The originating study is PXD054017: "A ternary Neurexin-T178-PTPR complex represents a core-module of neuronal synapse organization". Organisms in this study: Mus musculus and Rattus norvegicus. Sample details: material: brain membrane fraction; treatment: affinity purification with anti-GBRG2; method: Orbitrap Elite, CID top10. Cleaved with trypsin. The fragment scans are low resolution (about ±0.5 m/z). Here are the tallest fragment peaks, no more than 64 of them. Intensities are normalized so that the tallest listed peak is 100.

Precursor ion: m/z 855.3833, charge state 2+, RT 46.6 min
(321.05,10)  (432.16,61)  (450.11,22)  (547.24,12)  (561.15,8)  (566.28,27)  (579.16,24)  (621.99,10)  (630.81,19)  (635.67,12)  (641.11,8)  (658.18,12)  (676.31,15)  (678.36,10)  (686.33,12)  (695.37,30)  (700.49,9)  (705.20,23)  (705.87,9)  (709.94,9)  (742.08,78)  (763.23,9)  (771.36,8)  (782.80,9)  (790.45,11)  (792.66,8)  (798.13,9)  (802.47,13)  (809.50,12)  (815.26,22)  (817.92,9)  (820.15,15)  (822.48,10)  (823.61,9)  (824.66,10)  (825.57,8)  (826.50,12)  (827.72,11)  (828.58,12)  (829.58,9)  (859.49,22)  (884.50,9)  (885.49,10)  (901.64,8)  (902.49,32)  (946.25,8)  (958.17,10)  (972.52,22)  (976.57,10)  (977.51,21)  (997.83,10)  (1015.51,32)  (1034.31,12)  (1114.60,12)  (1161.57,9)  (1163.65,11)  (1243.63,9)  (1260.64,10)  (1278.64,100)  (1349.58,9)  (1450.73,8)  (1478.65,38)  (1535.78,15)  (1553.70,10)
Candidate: [Formyl]-YEEEVLSREDAEGR
Estimated confidence: 0.90
Other contenders: none found
Mods: formylation on the N-terminus | Theoretical neutral mass: 1708.7540 Da | Precursor error: -1.2 ppm | Cleavages seen: 10 of 13 | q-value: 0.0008
Assigned peaks: 321.05 (b2) | 432.16 (y4 or b3-H2O) | 450.11 (b3) | 547.24 (y5) | 561.15 (b4-H2O) | 566.28 (y10^2) | 579.16 (b4) | 630.81 (y11^2 or b10-H2O^2) | 676.31 (y6) | 678.36 (b5) | 695.37 (y12^2) | 902.49 (y8-NH3) | 1015.51 (y9-NH3) | 1114.60 (y10-NH3) | 1163.65 (b9) | 1243.63 (y11-NH3) | 1260.64 (y11) | 1278.64 (b10) | 1349.58 (b11) | 1478.65 (b12) | 1535.78 (b13)